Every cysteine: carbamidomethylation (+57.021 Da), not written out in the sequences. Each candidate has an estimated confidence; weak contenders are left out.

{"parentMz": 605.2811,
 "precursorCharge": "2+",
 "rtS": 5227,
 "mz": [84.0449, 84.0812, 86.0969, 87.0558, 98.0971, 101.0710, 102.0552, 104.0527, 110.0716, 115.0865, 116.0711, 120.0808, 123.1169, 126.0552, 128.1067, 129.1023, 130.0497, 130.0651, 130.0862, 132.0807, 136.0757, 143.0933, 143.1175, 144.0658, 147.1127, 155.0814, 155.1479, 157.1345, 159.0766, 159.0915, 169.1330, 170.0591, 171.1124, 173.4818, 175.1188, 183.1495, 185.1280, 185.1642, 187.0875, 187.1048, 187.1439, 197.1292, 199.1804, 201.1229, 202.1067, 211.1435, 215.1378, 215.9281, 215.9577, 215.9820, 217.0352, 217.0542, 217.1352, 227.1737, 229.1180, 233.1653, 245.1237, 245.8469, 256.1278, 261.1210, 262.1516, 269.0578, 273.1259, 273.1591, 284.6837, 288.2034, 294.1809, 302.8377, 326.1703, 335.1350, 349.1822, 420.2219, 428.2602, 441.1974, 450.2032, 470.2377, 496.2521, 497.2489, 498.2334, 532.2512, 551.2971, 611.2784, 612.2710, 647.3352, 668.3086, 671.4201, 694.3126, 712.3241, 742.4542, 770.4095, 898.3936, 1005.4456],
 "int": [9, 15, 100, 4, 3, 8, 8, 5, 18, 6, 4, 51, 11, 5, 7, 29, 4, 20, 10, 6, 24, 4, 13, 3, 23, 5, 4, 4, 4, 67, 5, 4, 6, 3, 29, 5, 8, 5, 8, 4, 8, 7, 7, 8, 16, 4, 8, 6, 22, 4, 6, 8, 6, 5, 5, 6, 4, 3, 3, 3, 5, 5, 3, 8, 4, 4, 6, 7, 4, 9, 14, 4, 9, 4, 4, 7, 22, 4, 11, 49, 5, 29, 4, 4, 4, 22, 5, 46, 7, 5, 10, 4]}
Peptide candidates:
  [-17.0265]-QSIWTDFSSR (confidence 0.99)
Modifications: cyclisation to pyroglutamate on the N-terminus
Chemical formula: C54H76N14O18
Monoisotopic mass: 1208.5462 Da
Bonds covered: 6 of 9
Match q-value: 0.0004
From protein: Long-chain fatty acid transport protein 4 (Slc27a4, Q91VE0)
Organism: Mus musculus
Order taken from the database: Q1-W4
Annotated peaks:
* 86.0969 = L/I immonium
* 159.0915 = W immonium
* 120.0808 = F immonium
* 712.3241 = y6
* 175.1188 = y1
* 611.2784 = y5
* 496.2521 = y4
* 349.1822 = y3
* 498.2334 = b4
* 84.0449 = a1
* 201.1229 = internal SI
* 101.0710 = Q immonium
* 470.2377 = a4
* 262.1516 = y2
* 694.3126 = y6-H2O
* 441.1974 = y7-NH3²⁺
* 245.1237 = y2-NH3

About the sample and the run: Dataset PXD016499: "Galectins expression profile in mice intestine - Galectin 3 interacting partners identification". Taxonomy: Mus musculus. Protein cleavage by trypsin. Fragmentation: HCD.